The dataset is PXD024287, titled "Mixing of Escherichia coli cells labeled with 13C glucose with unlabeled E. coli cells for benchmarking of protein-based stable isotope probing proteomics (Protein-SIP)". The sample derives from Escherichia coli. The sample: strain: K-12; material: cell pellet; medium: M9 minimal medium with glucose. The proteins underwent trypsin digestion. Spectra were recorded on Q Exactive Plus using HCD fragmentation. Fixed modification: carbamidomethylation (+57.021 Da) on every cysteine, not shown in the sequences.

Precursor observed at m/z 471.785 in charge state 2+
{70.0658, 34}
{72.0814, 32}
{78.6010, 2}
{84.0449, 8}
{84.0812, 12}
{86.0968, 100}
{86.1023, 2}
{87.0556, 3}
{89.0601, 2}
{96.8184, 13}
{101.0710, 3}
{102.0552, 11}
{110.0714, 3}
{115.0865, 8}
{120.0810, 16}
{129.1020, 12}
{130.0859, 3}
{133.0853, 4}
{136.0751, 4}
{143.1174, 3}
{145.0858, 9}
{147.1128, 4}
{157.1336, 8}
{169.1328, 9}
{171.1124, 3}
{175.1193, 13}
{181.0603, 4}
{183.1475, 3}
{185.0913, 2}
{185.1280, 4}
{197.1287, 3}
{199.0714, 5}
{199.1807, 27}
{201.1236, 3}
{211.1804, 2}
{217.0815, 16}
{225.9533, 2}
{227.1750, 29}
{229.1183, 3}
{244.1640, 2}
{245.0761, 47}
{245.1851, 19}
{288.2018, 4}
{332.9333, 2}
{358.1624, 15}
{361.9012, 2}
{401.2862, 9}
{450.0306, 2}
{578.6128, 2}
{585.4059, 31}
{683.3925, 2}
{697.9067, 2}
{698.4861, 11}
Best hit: DELLALIR - very strong
Monoisotopic mass: 941.5546 Da; Share of listed intensity explained: 58%; From protein: Magnesium and cobalt efflux protein CorC (corC, P0AE80); Position in protein: 35-42; Observed mass: 941.555 Da; Order not fixed by the main ion series: D1-E2, L4-A5
Matched peaks:
84.0449,immonium E-H2O
86.0968,immonium L/I
102.0552,immonium E
157.1336,int LA-CO
175.1193,y1
185.1280,int LA
199.1807,int LL-CO
217.0815,a2
227.1750,int LL
245.0761,b2
288.2018,y2
358.1624,b3
401.2862,y3
585.4059,y5
698.4861,y6